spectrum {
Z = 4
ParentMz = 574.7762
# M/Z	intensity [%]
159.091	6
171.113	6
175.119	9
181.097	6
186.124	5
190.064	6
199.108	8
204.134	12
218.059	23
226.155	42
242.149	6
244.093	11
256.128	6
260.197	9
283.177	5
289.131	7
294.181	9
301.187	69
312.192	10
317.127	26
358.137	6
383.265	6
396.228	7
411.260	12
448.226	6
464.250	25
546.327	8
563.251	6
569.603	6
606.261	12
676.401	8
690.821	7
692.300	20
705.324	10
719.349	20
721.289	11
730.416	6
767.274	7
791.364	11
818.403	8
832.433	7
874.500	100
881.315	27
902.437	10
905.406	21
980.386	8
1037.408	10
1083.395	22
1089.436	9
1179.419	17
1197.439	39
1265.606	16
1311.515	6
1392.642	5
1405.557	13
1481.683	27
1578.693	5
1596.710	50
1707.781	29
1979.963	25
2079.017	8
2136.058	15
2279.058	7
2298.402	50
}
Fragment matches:
- 874.500: y8+
- 301.187: y3+
- 226.155: int PK
- 1197.439: b10+
- 317.127: b3+
- 464.250: y4+
- 1979.963: y17+
- 218.059: b2+
- 1083.395: b9+
- 1179.419: b10-H2O+
- 2136.058: y19+
- 1405.557: b12-NH3+
- 204.134: y2+
- 411.260: int PTLV
- 312.192: int PTL
- 294.181: int PTL-H2O
- 676.401: y6+
- 199.108: int PT
- 2079.017: y18+
- 289.131: a3+
- 190.064: a2+
- 181.097: int PT-H2O
- 171.113: int PT-CO
- 186.124: y2-H2O+
- 283.177: y3-H2O+
Matches:
  C[+57.0215]GVC[+57.0215]GDRYDNPKPTLVYPGK: 0.99
Modified residues: carbamidomethylation on C1 and carbamidomethylation on C4; Chemical formula: C99H154N28O31S2; Bond coverage: 10 of 19; Neutral mass: 2295.076 Da; Residues the ladder does not order: C4-D9, P11-K12, P13-T14, L15-V16, G19-K20

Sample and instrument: Organism: Nematostella vectensis. The sample was digested using trypsin. Instrument for these spectra: Q Exactive. Note that fragments of known charge are reported as if singly charged.